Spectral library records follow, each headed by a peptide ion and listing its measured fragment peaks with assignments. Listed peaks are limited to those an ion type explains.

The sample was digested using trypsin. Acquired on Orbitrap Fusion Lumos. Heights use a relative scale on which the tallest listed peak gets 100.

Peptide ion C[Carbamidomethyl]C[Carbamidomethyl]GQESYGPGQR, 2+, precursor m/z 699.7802
* 133.043/14 = a1
* 175.119/18 = y1
* 293.075/9 = a2
* 321.070/17 = b2
* 343.170/10 = y3-NH3
* 346.117/8 = int(C[Carbamidomethyl]GQ)
* 378.092/22 = b3
* 440.226/13 = y4-NH3
* 457.249/22 = y4
* 497.247/26 = y5-NH3
* 514.271/51 = y5
* 677.330/20 = y6
* 764.364/69 = y7
* 893.403/75 = y8
* 1021.468/31 = y9
* 1061.459/21 = y10-NH3
* 1078.484/100 = y10
Certainty: near certain

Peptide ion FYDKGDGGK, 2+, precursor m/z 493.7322
* 120.080/90 = Imm-F
* 129.102/32 = y1-H2O
* 130.086/10 = y1-NH3
* 136.075/61 = Imm-Y
* 147.112/15 = y1
* 204.134/5 = y2
* 244.129/8 = y3-NH3
* 261.156/34 = y3
* 279.098/4 = int(YD)
* 283.144/60 = a2
* 301.151/6 = int(DKG)
* 311.139/8 = b2
* 376.183/8 = y4
* 415.194/7 = y5-H2O
* 416.179/12 = y5-NH3
* 426.167/3 = b3
* 433.204/45 = y5
* 543.288/7 = y6-H2O
* 561.300/39 = y6
* 658.315/15 = y7-H2O
* 676.326/100 = y7
* 726.313/6 = b6
* 821.377/13 = y8-H2O
* 839.388/81 = y8
* 986.457/27 = p
Certainty: near certain